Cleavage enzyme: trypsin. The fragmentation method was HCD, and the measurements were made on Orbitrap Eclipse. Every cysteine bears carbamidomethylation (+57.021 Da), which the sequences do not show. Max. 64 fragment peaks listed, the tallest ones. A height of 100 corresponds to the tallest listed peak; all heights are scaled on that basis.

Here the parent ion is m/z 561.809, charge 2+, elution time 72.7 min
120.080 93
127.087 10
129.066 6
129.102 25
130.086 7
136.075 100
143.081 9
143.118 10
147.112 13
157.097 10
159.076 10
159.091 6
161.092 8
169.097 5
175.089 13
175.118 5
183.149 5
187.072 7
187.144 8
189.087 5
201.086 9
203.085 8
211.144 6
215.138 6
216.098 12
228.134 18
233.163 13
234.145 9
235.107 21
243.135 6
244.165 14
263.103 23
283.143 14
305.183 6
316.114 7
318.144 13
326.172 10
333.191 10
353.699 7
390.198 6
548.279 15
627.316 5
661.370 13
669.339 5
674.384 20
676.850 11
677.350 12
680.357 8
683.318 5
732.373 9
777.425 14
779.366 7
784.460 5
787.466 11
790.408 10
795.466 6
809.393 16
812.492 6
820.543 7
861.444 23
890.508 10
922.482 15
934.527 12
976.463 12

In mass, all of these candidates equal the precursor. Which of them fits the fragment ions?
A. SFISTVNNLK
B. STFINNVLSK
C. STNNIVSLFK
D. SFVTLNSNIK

Option B: STFINNVLSK.

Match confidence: 0.99
Peak labels:
120.080  imm F
129.102  y1-H2O
130.086  y1-NH3
147.112  y1
161.092  a2
189.087  b2
234.145  y2
318.144  b3-H2O
674.384  y6
787.466  y7
934.527  y8
Looks chimeric with: FDAEISQWK (2+), giving b2 263.103, y2 333.191, y4 548.279, y5 661.370, y6 790.408, y7 861.444